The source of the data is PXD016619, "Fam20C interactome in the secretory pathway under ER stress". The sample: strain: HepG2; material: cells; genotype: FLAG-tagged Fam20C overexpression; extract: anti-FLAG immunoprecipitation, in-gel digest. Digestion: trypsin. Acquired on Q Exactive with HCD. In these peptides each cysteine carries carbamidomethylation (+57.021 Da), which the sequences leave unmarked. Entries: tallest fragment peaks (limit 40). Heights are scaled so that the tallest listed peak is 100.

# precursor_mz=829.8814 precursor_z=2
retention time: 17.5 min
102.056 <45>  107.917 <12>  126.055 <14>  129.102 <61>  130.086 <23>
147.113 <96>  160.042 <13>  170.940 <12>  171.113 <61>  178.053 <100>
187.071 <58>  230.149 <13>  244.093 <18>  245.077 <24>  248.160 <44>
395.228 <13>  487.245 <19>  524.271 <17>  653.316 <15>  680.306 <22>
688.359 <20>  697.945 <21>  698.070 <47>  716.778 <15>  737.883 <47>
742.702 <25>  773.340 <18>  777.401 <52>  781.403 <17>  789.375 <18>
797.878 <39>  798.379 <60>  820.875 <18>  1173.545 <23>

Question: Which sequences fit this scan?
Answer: LGEGEGSM(+15.99)TKEEFTK
Confidence: confident, 99%

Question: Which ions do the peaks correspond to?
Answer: E immonium 102.056 | y_1-H2O 129.102 | y_1-NH3 130.086 | y_1 147.113 | b_2 171.113 | y_2-H2O 230.149 | int. GEG 244.093 | y_2 248.160 | y_3 395.228 | y_4 524.271 | y_5 653.316 | y_12(2+) 680.306 | y_14(2+) 773.340 | y_6 781.403 | parent-CH4SO(2+) 797.878 | parent-CH4SO(2+) iso1 798.379 | parent-H2O(2+) 820.875 | y_10 1173.545

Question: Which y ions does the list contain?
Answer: y1, y2, y3, y4, y5, y6, y10, y12 and y14.

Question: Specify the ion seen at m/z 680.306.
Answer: The ion at m/z 680.306 is y_12(2+), corresponding to the last 12 residues (GEGSMTKEEFTK), charge 2+.